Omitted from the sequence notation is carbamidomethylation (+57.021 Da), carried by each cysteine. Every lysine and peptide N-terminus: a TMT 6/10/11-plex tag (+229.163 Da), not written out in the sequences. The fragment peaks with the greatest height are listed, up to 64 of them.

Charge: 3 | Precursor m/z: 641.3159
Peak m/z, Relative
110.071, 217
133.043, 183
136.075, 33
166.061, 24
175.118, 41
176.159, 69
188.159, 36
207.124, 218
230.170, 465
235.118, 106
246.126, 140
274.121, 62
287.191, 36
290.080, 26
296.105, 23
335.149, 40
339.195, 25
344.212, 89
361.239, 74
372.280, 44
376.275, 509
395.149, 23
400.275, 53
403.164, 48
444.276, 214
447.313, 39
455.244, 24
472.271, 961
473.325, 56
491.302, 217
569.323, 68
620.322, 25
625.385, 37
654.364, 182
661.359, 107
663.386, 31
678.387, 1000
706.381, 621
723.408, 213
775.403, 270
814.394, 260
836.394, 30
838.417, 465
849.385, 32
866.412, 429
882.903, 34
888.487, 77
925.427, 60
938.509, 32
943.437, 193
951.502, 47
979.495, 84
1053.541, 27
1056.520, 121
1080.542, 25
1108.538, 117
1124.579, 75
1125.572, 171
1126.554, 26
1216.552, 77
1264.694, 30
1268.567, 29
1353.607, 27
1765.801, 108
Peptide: GGQPHCLECYDK
Probability: 99%
Theoretical neutral mass: 1920.9228 Da
Precursor mass error: +1.6 ppm
Matched intensity: 80%
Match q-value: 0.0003
Observed mass: 1920.926 Da
Interpreted peaks: 376.275 y1 | 491.302 y2 | 654.364 y3 | 814.394 y4 | 943.437 y5 | 1056.520 y6 | 1216.552 y7 | 1353.607 y8 | 287.191 b1 | 344.212 b2 | 472.271 b3 | 569.323 b4 | 706.381 b5 | 866.412 b6 | 979.495 b7 | 1108.538 b8 | 1268.567 b9 | 925.427 y5-H2O | 455.244 b3-NH3 | 849.385 b6-NH3 | 444.276 a3 | 678.387 a5 | 838.417 a6 | 951.502 a7 | 1080.542 a8 | 207.124 int(PH-CO) | 235.118 int(PH) | 246.126 int(CL-CO) | 274.121 int(CL) | 290.080 int(EC) | 395.149 int(PHC) | 403.164 int(CLE) | 110.071 immonium H | 133.043 immonium C(cam) | 136.075 immonium Y | 230.170 whole tag

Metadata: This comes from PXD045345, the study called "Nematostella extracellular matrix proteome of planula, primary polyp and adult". The specimen is from Nematostella vectensis. Conditions of this sample: material: decellularized mesoglea (extracellular matrix). Digestion protease: trypsin. Measured on Q Exactive.